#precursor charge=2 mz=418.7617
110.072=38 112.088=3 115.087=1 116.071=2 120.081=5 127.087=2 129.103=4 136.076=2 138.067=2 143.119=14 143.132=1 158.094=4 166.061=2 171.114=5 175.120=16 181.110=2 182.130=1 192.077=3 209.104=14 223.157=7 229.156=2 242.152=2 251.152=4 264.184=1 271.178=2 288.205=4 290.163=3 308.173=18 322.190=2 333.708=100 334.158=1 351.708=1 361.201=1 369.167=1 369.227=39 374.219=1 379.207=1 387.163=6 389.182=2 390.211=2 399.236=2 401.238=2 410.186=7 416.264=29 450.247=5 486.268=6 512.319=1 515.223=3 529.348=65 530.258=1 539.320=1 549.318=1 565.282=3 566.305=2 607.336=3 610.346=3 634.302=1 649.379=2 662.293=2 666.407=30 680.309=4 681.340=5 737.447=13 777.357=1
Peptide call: VAHIQLR
Chance of being right: 0.99
Molecular formula: C37H65N13O9; Error: +7.2 ppm; Organism: Acididesulfobacillus acetoxydans; Order taken from the database: none
Peak annotations:
  110.072 imm H
  112.088 imm R-NH3
  143.119 a2
  158.094 y1-NH3
  171.114 b2
  175.120 y1
  181.110 internal-AH-CO
  209.104 internal-AH
  223.157 internal-HI-CO
  242.152 internal-IQ
  251.152 internal-HI
  271.178 y2-NH3
  288.205 y2
  290.163 b3-H2O
  308.173 b3
  322.190 internal-AHI
  333.708 y5++
  369.227 y6++
  399.236 y3-NH3
  416.264 y3
  450.247 internal-AHIQ
  512.319 y4-NH3
  529.348 y4
  549.318 b5
  649.379 y5-NH3
  666.407 y5
  737.447 y6

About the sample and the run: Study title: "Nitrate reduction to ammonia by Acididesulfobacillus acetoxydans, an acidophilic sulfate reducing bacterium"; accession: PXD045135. Material from Acididesulfobacillus acetoxydans was analysed. Sample conditions: strain: DSM 29876; material: cells; medium: anoxic basal medium with glycerol and yeast extract; time: mid-exponential phase; treatment: nitrate as electron acceptor (20 mM nitrate). Proteins were cut into peptides with trypsin. Fragment spectra were generated by HCD and measured on Orbitrap Exploris 480.